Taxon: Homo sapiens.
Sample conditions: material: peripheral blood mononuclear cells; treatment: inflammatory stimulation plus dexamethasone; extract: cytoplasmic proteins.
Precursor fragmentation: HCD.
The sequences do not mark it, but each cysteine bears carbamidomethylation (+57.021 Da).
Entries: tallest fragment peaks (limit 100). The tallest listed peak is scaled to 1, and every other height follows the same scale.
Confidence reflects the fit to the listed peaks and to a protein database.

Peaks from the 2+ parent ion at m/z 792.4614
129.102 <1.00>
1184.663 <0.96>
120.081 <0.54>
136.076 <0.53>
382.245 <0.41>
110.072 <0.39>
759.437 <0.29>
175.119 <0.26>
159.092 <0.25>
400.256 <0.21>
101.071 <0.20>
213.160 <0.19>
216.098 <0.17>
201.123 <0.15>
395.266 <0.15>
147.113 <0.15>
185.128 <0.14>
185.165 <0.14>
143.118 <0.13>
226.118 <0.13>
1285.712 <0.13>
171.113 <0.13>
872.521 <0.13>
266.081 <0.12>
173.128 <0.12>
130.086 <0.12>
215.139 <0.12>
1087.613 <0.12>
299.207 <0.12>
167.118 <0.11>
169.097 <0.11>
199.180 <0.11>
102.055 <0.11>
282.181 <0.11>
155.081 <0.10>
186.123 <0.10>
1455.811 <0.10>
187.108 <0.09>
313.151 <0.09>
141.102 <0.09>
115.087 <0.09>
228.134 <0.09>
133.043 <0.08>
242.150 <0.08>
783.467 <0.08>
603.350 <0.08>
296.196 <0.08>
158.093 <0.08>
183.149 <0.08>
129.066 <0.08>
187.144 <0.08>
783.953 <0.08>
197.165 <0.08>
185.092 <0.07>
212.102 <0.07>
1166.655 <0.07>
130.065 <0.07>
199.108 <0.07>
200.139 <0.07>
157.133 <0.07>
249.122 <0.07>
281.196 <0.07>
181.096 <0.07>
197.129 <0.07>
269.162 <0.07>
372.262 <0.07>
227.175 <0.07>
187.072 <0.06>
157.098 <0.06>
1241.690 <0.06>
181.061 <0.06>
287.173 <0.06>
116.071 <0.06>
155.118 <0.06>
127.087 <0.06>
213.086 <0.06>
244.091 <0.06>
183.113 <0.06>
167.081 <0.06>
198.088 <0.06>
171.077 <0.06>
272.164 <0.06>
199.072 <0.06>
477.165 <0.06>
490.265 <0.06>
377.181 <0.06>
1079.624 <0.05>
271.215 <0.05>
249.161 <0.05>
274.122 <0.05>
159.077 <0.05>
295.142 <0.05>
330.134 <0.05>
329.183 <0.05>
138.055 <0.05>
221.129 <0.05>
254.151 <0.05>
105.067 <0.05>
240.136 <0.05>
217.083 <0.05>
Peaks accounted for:
mz,ion
101.071,Q immonium
169.097,b2-NH3
186.123,b2
271.215,a3
281.196,b3-H2O
282.181,b3-NH3
295.142,internal-PSQ-H2O
299.207,b3
313.151,internal-PSQ
329.183,internal-SQI
372.262,a4
377.181,y3
382.245,b4-H2O
400.256,b4
490.265,y4
603.350,y5
759.437,y7
783.953,precursor-NH3^2
872.521,y8
1087.613,y10
1166.655,y11-H2O
1184.663,y11
1285.712,y12
1455.811,y14
Proposed sequence: KGLTPSQIGVILRDS [99%]
Modifications: none; Molecular formula: C69H122N20O22; Intensity explained: 30%; Bond coverage: 10 of 14; Species: Homo sapiens; Measured neutral mass: 1582.908 Da